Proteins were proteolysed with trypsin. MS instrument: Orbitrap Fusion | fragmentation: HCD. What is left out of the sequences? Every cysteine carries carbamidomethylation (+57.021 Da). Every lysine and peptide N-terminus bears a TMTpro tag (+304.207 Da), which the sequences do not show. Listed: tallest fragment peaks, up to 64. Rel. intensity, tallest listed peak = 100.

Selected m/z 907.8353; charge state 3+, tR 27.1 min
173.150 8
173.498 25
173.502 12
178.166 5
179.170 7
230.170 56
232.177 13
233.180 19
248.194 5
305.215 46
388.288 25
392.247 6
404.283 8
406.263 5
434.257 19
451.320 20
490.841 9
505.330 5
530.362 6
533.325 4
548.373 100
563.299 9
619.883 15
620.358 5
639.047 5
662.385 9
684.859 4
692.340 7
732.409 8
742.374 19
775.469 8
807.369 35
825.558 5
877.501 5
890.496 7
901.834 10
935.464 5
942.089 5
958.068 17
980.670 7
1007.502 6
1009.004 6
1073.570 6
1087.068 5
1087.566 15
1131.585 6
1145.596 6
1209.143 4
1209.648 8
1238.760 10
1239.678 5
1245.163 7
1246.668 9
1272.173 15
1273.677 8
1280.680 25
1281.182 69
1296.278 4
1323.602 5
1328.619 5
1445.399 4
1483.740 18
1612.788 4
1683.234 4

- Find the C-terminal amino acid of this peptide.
  Lysine [K].

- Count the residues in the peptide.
  Length: 12 residues.

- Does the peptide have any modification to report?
  No, there is none to report.

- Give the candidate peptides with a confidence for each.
  1. EEEDKEDEEKPK, 0.99

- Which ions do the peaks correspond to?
  305.215 cleaved tag; 406.263 a1; 434.257 b1; 451.320 y1; 490.841 y3²⁺; 530.362 y2-H2O; 548.373 y2; 563.299 b2; 619.883 y5²⁺; 684.859 b6²⁺; 692.340 b3; 742.374 b7²⁺; 807.369 b4; 901.834 prec-H2O³⁺; 958.068 y8²⁺; 980.670 y3; 1087.566 b10²⁺; 1238.760 y5; 1239.678 b5; 1483.740 b7; 1612.788 b8